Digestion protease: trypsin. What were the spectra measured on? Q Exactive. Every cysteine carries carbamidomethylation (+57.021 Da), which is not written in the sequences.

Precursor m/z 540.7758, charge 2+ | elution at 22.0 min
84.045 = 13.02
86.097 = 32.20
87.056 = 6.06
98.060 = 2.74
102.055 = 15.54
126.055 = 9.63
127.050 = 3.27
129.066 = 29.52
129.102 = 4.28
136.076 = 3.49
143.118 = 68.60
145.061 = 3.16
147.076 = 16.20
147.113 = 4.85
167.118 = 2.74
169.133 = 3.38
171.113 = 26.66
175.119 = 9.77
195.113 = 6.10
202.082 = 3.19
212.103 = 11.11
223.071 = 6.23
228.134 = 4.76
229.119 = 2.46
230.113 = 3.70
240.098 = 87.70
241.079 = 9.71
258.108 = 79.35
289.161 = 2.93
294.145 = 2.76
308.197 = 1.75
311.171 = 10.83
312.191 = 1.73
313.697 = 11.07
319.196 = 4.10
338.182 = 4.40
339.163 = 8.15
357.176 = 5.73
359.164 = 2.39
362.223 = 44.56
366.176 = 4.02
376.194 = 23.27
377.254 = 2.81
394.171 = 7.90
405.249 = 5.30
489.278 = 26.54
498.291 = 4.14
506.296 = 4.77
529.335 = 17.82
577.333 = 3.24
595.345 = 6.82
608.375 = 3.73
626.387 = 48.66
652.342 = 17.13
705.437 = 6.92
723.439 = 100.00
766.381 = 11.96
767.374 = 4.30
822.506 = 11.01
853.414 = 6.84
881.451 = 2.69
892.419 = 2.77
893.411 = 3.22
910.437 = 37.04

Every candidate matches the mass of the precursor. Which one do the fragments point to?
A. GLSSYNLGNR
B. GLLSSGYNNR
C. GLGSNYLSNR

Answer: C (GLGSNYLSNR). Per candidate, the matched b and y ions number 4 for A, 4 for B and 10 for C.

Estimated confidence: 99%
Fragment ions: y1 = 175.119 | y2 = 289.161 | y3 = 376.194 | y4 = 489.278 | y5 = 652.342 | y6 = 766.381 | y7 = 853.414 | y8 = 910.437 | b2 = 171.113 | b3 = 228.134 | y3-NH3 = 359.164 | y8-H2O = 892.419 | y8-NH3 = 893.411 | a2 = 143.118 | imm. L/I = 86.097 | imm. N = 87.056 | imm. Y = 136.076
Probably mixed in: EQVPPPLTAK, 2+, precursor 540.31. Ions: y1 = 147.113 | b2 = 258.108 | y3 = 319.196 | b3 = 357.176 | y5 = 529.335 | y6 = 626.387 | y7 = 723.439 | y8 = 822.506